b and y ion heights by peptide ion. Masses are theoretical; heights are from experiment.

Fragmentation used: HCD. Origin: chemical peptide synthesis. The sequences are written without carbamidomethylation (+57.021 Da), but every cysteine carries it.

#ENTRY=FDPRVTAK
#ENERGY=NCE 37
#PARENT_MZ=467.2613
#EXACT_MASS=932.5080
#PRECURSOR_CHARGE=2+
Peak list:
- [147.113:0.282] <y1>
- [218.150:0.077] <y2>
- [263.103:0.071] <b2>
- [287.687:0.005] <y5++>
- [308.166:0.004] <b5++>
- [319.198:0.029] <y3>
- [336.214:1.000] <y6++>
- [418.266:0.028] <y4>
- [516.257:0.014] <b4>
- [574.367:0.026] <y5>
- [615.325:0.008] <b5>
- [671.420:0.490] <y6>
- [716.373:0.012] <b6>
- [786.447:0.008] <y7>
- [787.410:0.010] <b7>
//

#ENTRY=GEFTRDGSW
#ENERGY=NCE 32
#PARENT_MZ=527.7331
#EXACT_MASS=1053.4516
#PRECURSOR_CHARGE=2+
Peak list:
- [187.071:0.290] <b2>
- [205.097:0.292] <y1>
- [292.129:0.108] <y2>
- [334.140:0.021] <b3>
- [349.151:0.008] <y3>
- [425.688:0.046] <b8++>
- [434.701:0.057] <y7++>
- [464.178:0.007] <y4>
- [499.222:0.007] <y8++>
- [591.289:0.058] <b5>
- [620.279:0.201] <y5>
- [706.315:0.052] <b6>
- [721.326:0.614] <y6>
- [763.337:0.102] <b7>
- [850.369:0.403] <b8>
- [868.395:1.000] <y7>
//

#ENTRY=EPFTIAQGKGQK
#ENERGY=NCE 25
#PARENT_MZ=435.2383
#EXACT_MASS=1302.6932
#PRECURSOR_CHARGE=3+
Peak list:
- [147.113:0.065] <y1>
- [323.188:0.093] <y6++>
- [332.193:0.063] <y3>
- [358.706:0.965] <y7++>
- [415.248:0.924] <y8++>
- [465.772:1.000] <y9++>
- [517.309:0.194] <y5>
- [539.306:0.870] <y10++>
- [587.833:0.015] <y11++>
- [588.303:0.023] <b5>
- [645.368:0.108] <y6>
- [716.405:0.344] <y7>
- [829.489:0.084] <y8>
//

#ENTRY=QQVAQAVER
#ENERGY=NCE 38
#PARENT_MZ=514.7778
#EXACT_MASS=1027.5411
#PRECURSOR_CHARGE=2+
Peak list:
- [175.119:0.558] <y1>
- [257.124:0.142] <b2>
- [304.162:0.126] <y2>
- [356.193:0.046] <b3>
- [403.230:0.164] <y3>
- [427.230:0.027] <b4>
- [474.267:0.534] <y4>
- [602.326:0.479] <y5>
- [673.363:1.000] <y6>
- [772.431:0.796] <y7>
- [900.490:0.076] <y8>
//

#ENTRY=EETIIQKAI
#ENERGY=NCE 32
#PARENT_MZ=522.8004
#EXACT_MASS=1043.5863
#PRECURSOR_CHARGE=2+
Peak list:
- [132.102:0.300] <y1>
- [203.139:0.160] <y2>
- [259.092:0.481] <b2>
- [286.692:0.054] <y5++>
- [331.234:1.000] <y3>
- [343.234:0.035] <y6++>
- [360.140:0.292] <b3>
- [459.293:0.524] <y4>
- [473.224:0.104] <b4>
- [572.377:0.989] <y5>
- [586.308:0.033] <b5>
- [685.461:0.176] <y6>
- [714.367:0.019] <b6>
- [786.508:0.262] <y7>
- [913.499:0.070] <b8>
- [915.551:0.015] <y8>
//

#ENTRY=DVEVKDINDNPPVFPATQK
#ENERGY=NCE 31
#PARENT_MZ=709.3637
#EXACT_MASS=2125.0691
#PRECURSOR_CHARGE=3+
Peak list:
- [147.113:0.194] <y1>
- [215.103:0.389] <b2>
- [272.658:0.028] <y5++>
- [275.171:0.049] <y2>
- [344.145:0.338] <b3>
- [376.219:0.082] <y3>
- [443.214:0.130] <b4>
- [444.253:0.146] <y8++>
- [492.779:1.000] <y9++>
- [544.309:0.645] <y5>
- [686.336:0.154] <b6>
- [691.377:0.357] <y6>
- [790.446:0.124] <y7>
- [799.420:0.134] <b7>
- [887.499:0.860] <y8>
- [913.463:0.087] <b8>
- [984.551:0.359] <y9>
- [1028.490:0.266] <b9>
- [1142.532:0.148] <b10>
//

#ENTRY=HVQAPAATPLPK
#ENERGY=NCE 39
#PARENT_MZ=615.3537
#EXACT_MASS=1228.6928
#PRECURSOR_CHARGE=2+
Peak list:
- [147.113:0.153] <y1>
- [237.135:0.500] <b2>
- [244.166:1.000] <y2>
- [302.664:0.014] <b6++>
- [338.182:0.021] <b7++>
- [357.250:0.038] <y3>
- [365.193:0.115] <b3>
- [388.706:0.027] <b8++>
- [397.742:0.017] <y8++>
- [433.261:0.012] <y9++>
- [436.230:0.265] <b4>
- [437.233:0.045] <b9++>
- [454.302:0.299] <y4>
- [555.350:0.053] <y5>
- [604.320:0.104] <b6>
- [626.387:0.027] <y6>
- [675.357:0.104] <b7>
- [697.424:0.017] <y7>
- [776.405:0.154] <b8>
- [794.477:0.174] <y8>
- [865.514:0.073] <y9>
- [873.458:0.014] <b9>
- [986.542:0.046] <b10>
- [993.573:0.076] <y10>
- [1092.641:0.044] <y11>
//

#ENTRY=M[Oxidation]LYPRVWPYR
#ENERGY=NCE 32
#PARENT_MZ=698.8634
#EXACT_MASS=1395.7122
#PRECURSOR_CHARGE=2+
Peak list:
- [175.119:1.000] <y1>
- [261.127:0.320] <b2>
- [338.182:0.028] <y2>
- [424.190:0.213] <b3>
- [435.235:0.216] <y3>
- [487.272:0.224] <y7++>
- [568.804:0.069] <y8++>
- [621.314:0.155] <y4>
- [625.346:0.144] <y9++>
- [677.344:0.064] <b5>
- [720.383:0.156] <y5>
- [776.412:0.044] <b6>
- [962.492:0.202] <b7>
- [1222.608:0.159] <b9>
//

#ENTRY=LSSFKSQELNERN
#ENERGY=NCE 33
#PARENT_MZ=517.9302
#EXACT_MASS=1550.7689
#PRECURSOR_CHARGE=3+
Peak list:
- [133.061:0.086] <y1>
- [201.123:0.265] <b2>
- [289.162:0.112] <y2>
- [323.169:0.022] <y5++>
- [418.204:0.180] <y3>
- [435.224:0.014] <b4>
- [532.247:0.666] <y4>
- [559.283:0.411] <y9++>
- [632.818:0.217] <y10++>
- [645.331:0.370] <y5>
- [676.334:0.607] <y11++>
- [719.850:1.000] <y12++>
- [774.374:0.250] <y6>
- [778.409:0.035] <b7>
- [902.433:0.235] <y7>
- [907.452:0.129] <b8>
- [989.465:0.786] <y8>
- [1117.560:0.108] <y9>
//

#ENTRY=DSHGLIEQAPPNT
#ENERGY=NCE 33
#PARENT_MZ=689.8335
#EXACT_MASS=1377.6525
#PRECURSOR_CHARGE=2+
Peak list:
- [120.066:0.080] <y1>
- [234.108:0.025] <y2>
- [331.161:0.240] <y3>
- [340.125:0.041] <b3>
- [376.682:0.005] <b7++>
- [397.147:0.145] <b4>
- [428.214:1.000] <y4>
- [440.712:0.026] <b8++>
- [476.230:0.022] <b9++>
- [499.251:0.029] <y5>
- [510.231:0.246] <b5>
- [524.757:0.008] <b10++>
- [573.283:0.004] <b11++>
- [623.315:0.171] <b6>
- [752.357:0.110] <b7>
- [880.416:0.173] <b8>
- [951.453:0.281] <b9>
- [1048.506:0.016] <b10>
//

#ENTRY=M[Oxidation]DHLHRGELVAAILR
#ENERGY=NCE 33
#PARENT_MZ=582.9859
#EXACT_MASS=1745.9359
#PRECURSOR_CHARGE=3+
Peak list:
- [175.119:0.471] <y1>
- [263.070:0.078] <b2>
- [400.129:0.152] <b3>
- [401.287:0.085] <y3>
- [472.324:0.189] <y4>
- [496.722:0.220] <b8++>
- [543.361:0.530] <y5>
- [549.343:0.260] <y10++>
- [553.264:0.221] <b9++>
- [602.798:0.135] <b10++>
- [617.873:1.000] <y11++>
- [638.317:0.060] <b11++>
- [642.430:0.281] <y6>
- [673.835:0.125] <b12++>
- [674.415:0.644] <y12++>
- [742.944:0.220] <y13++>
- [755.514:0.144] <y7>
- [800.458:0.120] <y14++>
- [941.578:0.132] <y9>
//

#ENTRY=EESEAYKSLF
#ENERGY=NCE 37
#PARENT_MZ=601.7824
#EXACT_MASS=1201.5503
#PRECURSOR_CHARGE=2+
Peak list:
- [166.086:1.000] <y1>
- [259.092:0.344] <b2>
- [279.170:0.114] <y2>
- [346.124:0.074] <b3>
- [366.202:0.022] <y3>
- [475.167:0.036] <b4>
- [494.297:0.519] <y4>
- [546.204:0.057] <b5>
- [657.361:0.199] <y5>
- [709.268:0.019] <b6>
- [728.398:0.152] <y6>
- [857.440:0.024] <y7>
- [924.395:0.067] <b8>
- [944.472:0.050] <y8>
- [1037.479:0.008] <b9>
//

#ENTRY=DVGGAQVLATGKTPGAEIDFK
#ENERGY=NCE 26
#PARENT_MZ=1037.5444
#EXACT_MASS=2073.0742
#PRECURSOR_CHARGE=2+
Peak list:
- [147.113:0.059] <y1>
- [215.103:0.022] <b2>
- [272.124:0.025] <b3>
- [294.181:0.867] <y2>
- [329.146:0.053] <b4>
- [400.183:0.139] <b5>
- [409.208:0.254] <y3>
- [522.292:0.192] <y4>
- [528.241:0.283] <b6>
- [627.310:0.602] <b7>
- [651.335:0.123] <y5>
- [712.381:0.059] <b16++>
- [722.372:0.069] <y6>
- [724.393:0.058] <y14++>
- [740.394:0.314] <b8>
- [773.927:0.077] <y15++>
- [776.902:0.047] <b17++>
- [779.393:0.049] <y7>
- [811.431:0.306] <b9>
- [833.444:0.019] <b18++>
- [837.957:0.227] <y16++>
- [873.475:0.108] <y17++>
- [876.446:1.000] <y8>
- [890.957:0.065] <b19++>
- [901.986:0.095] <y18++>
- [912.479:0.179] <b10>
- [930.497:0.410] <y19++>
- [964.492:0.065] <b20++>
- [969.500:0.049] <b11>
- [977.494:0.408] <y9>
- [980.031:0.395] <y20++>
- [1097.595:0.082] <b12>
- [1105.589:0.111] <y10>
- [1162.610:0.557] <y11>
- [1198.643:0.520] <b13>
- [1263.658:0.524] <y12>
- [1334.695:0.676] <y13>
- [1352.717:0.026] <b15>
- [1423.754:0.044] <b16>
- [1447.779:0.581] <y14>
- [1546.848:0.181] <y15>
- [1552.797:0.101] <b17>
- [1665.881:0.096] <b18>
- [1674.906:0.051] <y16>
- [1780.908:0.374] <b19>
//

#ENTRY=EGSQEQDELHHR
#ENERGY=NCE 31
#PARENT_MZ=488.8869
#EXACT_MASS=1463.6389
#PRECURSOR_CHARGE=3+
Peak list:
- [175.119:0.616] <y1>
- [187.071:0.055] <b2>
- [225.122:0.379] <y3++>
- [281.664:0.244] <y4++>
- [312.178:1.000] <y2>
- [346.185:0.269] <y5++>
- [403.699:0.852] <y6++>
- [449.237:0.909] <y3>
- [467.728:0.461] <y7++>
- [532.249:0.630] <y8++>
- [562.321:0.328] <y4>
- [639.795:0.149] <y10++>
- [668.305:0.107] <y11++>
- [691.363:0.099] <y5>
- [806.390:0.194] <y6>
//